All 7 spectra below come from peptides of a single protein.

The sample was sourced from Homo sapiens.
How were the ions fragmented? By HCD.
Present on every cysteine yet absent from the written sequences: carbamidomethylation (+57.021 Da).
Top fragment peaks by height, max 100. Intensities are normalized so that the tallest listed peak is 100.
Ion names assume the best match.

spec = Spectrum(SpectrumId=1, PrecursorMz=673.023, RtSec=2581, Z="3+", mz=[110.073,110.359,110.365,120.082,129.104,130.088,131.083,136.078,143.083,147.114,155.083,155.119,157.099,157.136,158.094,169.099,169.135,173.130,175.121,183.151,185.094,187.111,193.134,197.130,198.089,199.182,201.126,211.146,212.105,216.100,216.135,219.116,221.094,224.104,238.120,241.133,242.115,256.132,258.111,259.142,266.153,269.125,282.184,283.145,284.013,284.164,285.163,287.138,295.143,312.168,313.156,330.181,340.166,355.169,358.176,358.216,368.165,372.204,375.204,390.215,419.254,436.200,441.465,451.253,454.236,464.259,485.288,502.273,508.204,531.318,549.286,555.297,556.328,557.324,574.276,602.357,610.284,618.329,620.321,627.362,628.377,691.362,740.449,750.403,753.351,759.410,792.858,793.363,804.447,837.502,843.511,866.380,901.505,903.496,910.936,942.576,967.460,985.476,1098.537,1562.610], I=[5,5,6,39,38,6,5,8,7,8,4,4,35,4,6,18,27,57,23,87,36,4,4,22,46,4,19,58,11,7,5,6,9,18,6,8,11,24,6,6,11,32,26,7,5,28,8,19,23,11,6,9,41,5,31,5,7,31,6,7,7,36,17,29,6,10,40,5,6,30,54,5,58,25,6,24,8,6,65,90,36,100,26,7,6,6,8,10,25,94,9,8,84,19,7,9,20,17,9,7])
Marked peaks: 175.121 [y1 +R]; 436.200 [y3 +NM[Oxidation]]; 549.286 [y4 +L]; 620.321 [y5 +A]; 691.362 [y6 +A]; 804.447 [y7 +L]; 901.505 [y8 +P]; 451.253 [y8^2+]; 216.100 [b3 +AGS]; 287.138 [b4 +A]; 358.176 [b5 +A]; 158.094 [y1-NH3]; 372.204 [y3-CH4SO]; 485.288 [y4-CH4SO]; 556.328 [y5-CH4SO]; 627.362 [y6-CH4SO]; 740.449 [y7-CH4SO]; 837.502 [y8-CH4SO]; 419.254 [y8-CH4SO^2+]; 198.089 [b3-H2O]; 269.125 [b4-H2O]; 340.166 [b5-H2O]; 985.476 [b12-H2O]; 259.142 [a4]; 330.181 [a5]; 266.153 [internal PVS-H2O]; 282.184 [internal PLA]; 284.164 [internal PVS]
Rank 1: AGSAAPVSSTSSLPLAALNM[Oxidation]R
Estimated confidence: 99%

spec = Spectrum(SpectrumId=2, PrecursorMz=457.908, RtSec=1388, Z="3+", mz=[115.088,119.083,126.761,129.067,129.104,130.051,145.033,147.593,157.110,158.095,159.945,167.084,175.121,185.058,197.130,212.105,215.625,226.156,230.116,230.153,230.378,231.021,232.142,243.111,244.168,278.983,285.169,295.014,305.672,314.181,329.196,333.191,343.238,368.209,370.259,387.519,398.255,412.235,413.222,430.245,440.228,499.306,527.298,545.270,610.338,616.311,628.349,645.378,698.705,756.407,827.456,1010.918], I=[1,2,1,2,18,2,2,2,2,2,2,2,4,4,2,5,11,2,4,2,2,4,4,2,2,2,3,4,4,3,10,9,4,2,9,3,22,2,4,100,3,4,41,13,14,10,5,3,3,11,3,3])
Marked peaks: 175.121 [y1 +R]; 232.142 [y2 +G]; 333.191 [y3 +T]; 430.245 [y4 +P]; 215.625 [y4^2+]; 545.270 [y5 +D]; 616.311 [y6 +A]; 285.169 [b2 +RQ]; 398.255 [b3 +L]; 527.298 [b4 +E]; 628.349 [b5 +T]; 756.407 [b6 +Q]; 157.110 [y1-H2O]; 158.095 [y1-NH3]; 412.235 [y4-H2O]; 413.222 [y4-NH3]; 610.338 [b5-H2O]; 305.672 [b5-H2O^2+]; 370.259 [a3]; 499.306 [a4]; 212.105 [internal TQ-H2O]; 230.116 [internal TQ]
Rank 1: RQLETQADPTGR
Estimated confidence: 99%

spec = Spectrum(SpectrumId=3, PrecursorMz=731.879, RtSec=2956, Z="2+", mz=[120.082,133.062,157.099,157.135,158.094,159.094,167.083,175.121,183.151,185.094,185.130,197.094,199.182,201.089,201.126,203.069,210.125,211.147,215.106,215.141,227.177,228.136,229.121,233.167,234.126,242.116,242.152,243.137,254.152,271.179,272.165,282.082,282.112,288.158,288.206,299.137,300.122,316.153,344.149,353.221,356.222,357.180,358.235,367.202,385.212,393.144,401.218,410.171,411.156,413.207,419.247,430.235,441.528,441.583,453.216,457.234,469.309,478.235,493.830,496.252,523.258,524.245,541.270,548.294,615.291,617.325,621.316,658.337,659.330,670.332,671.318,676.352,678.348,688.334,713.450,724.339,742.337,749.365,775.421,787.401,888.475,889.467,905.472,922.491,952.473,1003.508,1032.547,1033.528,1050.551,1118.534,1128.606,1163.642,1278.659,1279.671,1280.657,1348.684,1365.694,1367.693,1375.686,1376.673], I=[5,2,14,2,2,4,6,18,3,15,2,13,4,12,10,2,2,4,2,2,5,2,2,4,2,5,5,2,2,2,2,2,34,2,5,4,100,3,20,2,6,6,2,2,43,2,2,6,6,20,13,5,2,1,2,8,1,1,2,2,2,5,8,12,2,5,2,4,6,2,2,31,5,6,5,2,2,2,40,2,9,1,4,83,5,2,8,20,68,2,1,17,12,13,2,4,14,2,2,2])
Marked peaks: 175.121 [y1 +R]; 288.206 [y2 +I]; 419.247 [y3 +M]; 548.294 [y4 +E]; 676.352 [y5 +Q]; 775.421 [y6 +V]; 922.491 [y7 +F]; 1050.551 [y8 +Q]; 1163.642 [y9 +I]; 1278.659 [y10 +D]; 1365.694 [y11 +S]; 185.094 [b2 +PS]; 300.122 [b3 +D]; 413.207 [b4 +I]; 541.270 [b5 +Q]; 688.334 [b6 +F]; 787.401 [b7 +V]; 158.094 [y1-NH3]; 271.179 [y2-NH3]; 658.337 [y5-H2O]; 659.330 [y5-NH3]; 905.472 [y7-NH3]; 1032.547 [y8-H2O]; 1033.528 [y8-NH3]; 167.083 [b2-H2O]; 282.112 [b3-H2O]; 523.258 [b5-H2O]; 524.245 [b5-NH3]; 670.332 [b6-H2O]; 157.099 [a2]; 385.212 [a4]; 201.126 [internal DI-CO]; 203.069 [internal SD]; 228.136 [internal VQ]; 229.121 [internal DI]; 242.152 [internal IQ]; 316.153 [internal SDI]; 357.180 [internal DIQ]; 120.082 [F immonium]; 1279.671 [y10 M+1]
Rank 1: PSDIQFVQEMIR
Estimated confidence: 99%

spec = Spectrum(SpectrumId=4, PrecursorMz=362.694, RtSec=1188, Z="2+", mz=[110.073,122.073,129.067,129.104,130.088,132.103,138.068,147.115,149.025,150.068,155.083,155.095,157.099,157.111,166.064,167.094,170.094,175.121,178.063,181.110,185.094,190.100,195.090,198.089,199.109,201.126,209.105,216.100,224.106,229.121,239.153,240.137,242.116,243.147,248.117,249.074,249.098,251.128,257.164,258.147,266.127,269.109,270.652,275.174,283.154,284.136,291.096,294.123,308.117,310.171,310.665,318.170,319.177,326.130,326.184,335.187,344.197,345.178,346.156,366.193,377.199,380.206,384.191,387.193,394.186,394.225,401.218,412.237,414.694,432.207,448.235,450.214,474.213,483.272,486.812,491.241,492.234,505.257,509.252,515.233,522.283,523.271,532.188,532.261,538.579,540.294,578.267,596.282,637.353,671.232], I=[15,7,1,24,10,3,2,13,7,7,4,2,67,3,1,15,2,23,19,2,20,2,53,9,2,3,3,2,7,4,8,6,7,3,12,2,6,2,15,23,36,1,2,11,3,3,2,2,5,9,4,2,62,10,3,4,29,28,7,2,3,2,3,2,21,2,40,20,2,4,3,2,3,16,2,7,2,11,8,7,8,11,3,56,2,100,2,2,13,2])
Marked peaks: 147.115 [y1 +K]; 275.174 [y2 +Q]; 412.237 [y3 +H]; 483.272 [y4 +A]; 540.294 [y5 +G]; 270.652 [y5^2+]; 637.353 [y6 +P]; 319.177 [y6^2+]; 185.094 [b2 +SP]; 242.116 [b3 +G]; 450.214 [b5 +AH]; 578.267 [b6 +Q]; 129.104 [y1-H2O]; 130.088 [y1-NH3]; 257.164 [y2-H2O]; 258.147 [y2-NH3]; 394.225 [y3-H2O]; 523.271 [y5-NH3]; 310.665 [y6-NH3^2+]; 224.106 [b3-H2O]; 432.207 [b5-H2O]; 157.099 [a2]; 129.067 [internal GA]; 155.083 [internal PG]; 181.110 [internal AH-CO]; 209.105 [internal AH]; 266.127 [internal HQ]; 394.186 [internal GAHQ]; 491.241 [internal PGAHQ]; 110.073 [H immonium]
Rank 1: SPGAHQK
Estimated confidence: 99%

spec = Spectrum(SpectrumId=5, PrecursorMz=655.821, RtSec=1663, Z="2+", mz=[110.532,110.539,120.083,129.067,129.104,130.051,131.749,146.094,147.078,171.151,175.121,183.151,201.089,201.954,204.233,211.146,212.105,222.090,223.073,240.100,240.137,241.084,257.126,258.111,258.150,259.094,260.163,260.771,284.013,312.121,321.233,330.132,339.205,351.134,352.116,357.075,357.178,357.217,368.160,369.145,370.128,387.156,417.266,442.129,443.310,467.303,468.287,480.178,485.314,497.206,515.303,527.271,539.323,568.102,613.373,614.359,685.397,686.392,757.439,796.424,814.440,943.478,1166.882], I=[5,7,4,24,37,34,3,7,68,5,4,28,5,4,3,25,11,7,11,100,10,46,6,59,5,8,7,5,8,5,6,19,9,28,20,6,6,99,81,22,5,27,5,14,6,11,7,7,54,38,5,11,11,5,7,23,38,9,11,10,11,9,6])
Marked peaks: 147.078 [y1 +Q]; 260.163 [y2 +L]; 357.217 [y3 +P]; 485.314 [y4 +K]; 614.359 [y5 +E]; 685.397 [y6 +A]; 814.440 [y7 +E]; 943.478 [y8 +E]; 240.100 [b2 +[Gln->pyro-Glu]-QQ]; 368.160 [b3 +Q]; 497.206 [b4 +E]; 129.067 [y1-H2O]; 130.051 [y1-NH3]; 339.205 [y3-H2O]; 467.303 [y4-H2O]; 468.287 [y4-NH3]; 796.424 [y7-H2O]; 527.271 [y9-H2O^2+]; 222.090 [b2-H2O]; 223.073 [b2-NH3]; 351.134 [b3-NH3]; 480.178 [b4-NH3]; 212.105 [a2]; 183.151 [internal PL-CO]; 201.089 [internal EA]; 211.146 [internal PL]; 240.137 [internal EK-H2O]; 241.084 [internal EE-H2O]; 257.126 [internal QQ]; 258.111 [internal QE]; 258.150 [internal EK]; 259.094 [internal EE]; 312.121 [internal EEA-H2O]; 330.132 [internal EEA]; 369.145 [internal QEE-H2O]; 387.156 [internal QEE]
Rank 1: [Gln->pyro-Glu]-QQQEEAEKPLQ
Estimated confidence: 99%

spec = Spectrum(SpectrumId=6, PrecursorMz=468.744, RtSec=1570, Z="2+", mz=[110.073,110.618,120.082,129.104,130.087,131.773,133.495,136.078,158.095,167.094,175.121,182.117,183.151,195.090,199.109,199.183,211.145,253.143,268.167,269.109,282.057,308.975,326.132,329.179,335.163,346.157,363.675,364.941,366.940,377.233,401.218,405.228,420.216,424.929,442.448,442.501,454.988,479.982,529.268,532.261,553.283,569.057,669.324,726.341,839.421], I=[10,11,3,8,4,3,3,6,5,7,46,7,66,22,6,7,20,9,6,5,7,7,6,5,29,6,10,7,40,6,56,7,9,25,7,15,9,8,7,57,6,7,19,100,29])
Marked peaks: 175.121 [y1 +R]; 401.218 [y3 +PE]; 532.261 [y4 +M]; 669.324 [y5 +H]; 335.163 [y5^2+]; 726.341 [y6 +G]; 363.675 [y6^2+]; 839.421 [y7 +L]; 420.216 [y7^2+]; 211.145 [b2 +PL]; 268.167 [b3 +G]; 405.228 [b4 +H]; 158.095 [y1-NH3]; 183.151 [a2]; 377.233 [a4]; 167.094 [internal GH-CO]; 195.090 [internal GH]; 269.109 [internal HM]; 326.132 [internal GHM]; 110.073 [H immonium]
Rank 1: PLGHMPER
Estimated confidence: 99%

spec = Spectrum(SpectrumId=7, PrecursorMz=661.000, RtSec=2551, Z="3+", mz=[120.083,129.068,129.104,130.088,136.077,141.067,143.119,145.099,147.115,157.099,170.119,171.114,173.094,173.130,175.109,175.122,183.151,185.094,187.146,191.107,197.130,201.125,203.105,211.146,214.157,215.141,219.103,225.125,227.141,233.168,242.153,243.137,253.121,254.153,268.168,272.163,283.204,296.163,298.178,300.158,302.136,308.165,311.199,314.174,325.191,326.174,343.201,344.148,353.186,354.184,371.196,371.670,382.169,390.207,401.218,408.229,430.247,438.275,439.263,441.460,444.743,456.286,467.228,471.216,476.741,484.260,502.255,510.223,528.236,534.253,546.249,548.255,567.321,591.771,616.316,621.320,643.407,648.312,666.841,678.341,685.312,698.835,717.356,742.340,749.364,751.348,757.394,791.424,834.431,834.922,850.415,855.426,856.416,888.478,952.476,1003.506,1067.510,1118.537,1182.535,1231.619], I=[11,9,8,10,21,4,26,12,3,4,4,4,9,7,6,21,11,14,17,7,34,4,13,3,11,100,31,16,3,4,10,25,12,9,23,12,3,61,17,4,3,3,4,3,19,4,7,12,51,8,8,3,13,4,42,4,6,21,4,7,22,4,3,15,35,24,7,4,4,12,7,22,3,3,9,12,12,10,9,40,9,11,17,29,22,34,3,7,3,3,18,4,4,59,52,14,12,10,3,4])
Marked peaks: 175.122 [y1 +R]; 401.218 [y3 +PE]; 548.255 [y4 +M[Oxidation]]; 685.312 [y5 +H]; 742.340 [y6 +G]; 371.670 [y6^2+]; 855.426 [y7 +L]; 952.476 [y8 +P]; 476.741 [y8^2+]; 1067.510 [y9 +D]; 534.253 [y9^2+]; 1182.535 [y10 +D]; 591.771 [y10^2+]; 648.312 [y11^2+ +L]; 698.835 [y12^2+ +T]; 749.364 [y13^2+ +T]; 243.137 [b2 +EL]; 314.174 [b3 +A]; 371.196 [b4 +G]; 484.260 [y4-CH4SO]; 621.320 [y5-CH4SO]; 678.341 [y6-CH4SO]; 791.424 [y7-CH4SO]; 888.478 [y8-CH4SO]; 444.743 [y8-CH4SO^2+]; 1003.506 [y9-CH4SO]; 502.255 [y9-CH4SO^2+]; 1118.537 [y10-CH4SO]; 1231.619 [y11-CH4SO]; 616.316 [y11-CH4SO^2+]; 666.841 [y12-CH4SO^2+]; 225.125 [b2-H2O]; 296.163 [b3-H2O]; 353.186 [b4-H2O]; 567.321 [b6-H2O]; 215.141 [a2]; 343.201 [a4]; 129.068 [internal AG]; 143.119 [internal GI-CO]; 171.114 [internal GI]; 175.109 [internal TT-CO]; 183.151 [internal PL-CO]; 185.094 [internal TT-H2O]; 203.105 [internal TT]; 211.146 [internal PL]; 242.153 [internal LAG]; 254.153 [internal GIT-H2O]; 268.168 [internal PLG]; 272.163 [internal GIT]; 326.174 [internal DPL]; 344.148 [internal LDD]
Rank 1: ELAGITTLDDPLGHM[Oxidation]PER
Estimated confidence: 99%

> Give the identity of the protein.
Myeloid differentiation primary response protein MyD88 (MYD88, Q99836).

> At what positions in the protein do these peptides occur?
AGSAAPVSSTSSLPLAALNMR (8-28), RQLETQADPTGR (62-73), QQQEEAEKPLQ (120-130), ELAGITTLDDPLGHMPER (143-160), PLGHMPER (153-160), PSDIQFVQEMIR (169-180), SPGAHQK (244-250).

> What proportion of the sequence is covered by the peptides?
That is 81 of 296 residues, so 27%.